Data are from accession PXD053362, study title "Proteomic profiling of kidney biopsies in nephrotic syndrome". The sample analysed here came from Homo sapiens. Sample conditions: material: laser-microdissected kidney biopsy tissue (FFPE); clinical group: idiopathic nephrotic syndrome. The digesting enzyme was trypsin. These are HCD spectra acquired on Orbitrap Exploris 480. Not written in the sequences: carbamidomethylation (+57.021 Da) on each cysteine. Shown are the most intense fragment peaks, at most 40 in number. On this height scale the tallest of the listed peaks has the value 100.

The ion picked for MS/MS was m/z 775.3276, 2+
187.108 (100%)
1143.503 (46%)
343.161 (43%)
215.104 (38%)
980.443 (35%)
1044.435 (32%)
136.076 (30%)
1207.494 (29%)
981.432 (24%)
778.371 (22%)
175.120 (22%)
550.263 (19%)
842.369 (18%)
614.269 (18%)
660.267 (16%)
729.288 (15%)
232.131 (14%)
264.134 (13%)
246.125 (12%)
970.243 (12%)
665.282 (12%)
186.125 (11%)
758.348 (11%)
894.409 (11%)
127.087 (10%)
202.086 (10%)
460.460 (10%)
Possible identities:
* DVQYSDIDYM(ox)ER: secure, 99%
Modifications: oxidation on M10; Elemental formula: C65H96N16O26S; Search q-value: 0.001; Protein: Maltase-glucoamylase (MGAM, O43451); Species: Homo sapiens; Observed mass: 1548.641 Da; Residues whose order the peaks leave open: D1-V2, S5-D6, Y9-E11
Identified fragments: 136.08: imm(Y) | 175.12: y1 | 187.11: a2 | 215.10: b2 | 343.16: b3 | 550.26: y4-CH4SO | 614.27: y4 | 729.29: y5 | 778.37: y6-CH4SO | 842.37: y6 | 1044.44: y8 | 1143.50: y9-CH4SO | 1207.49: y9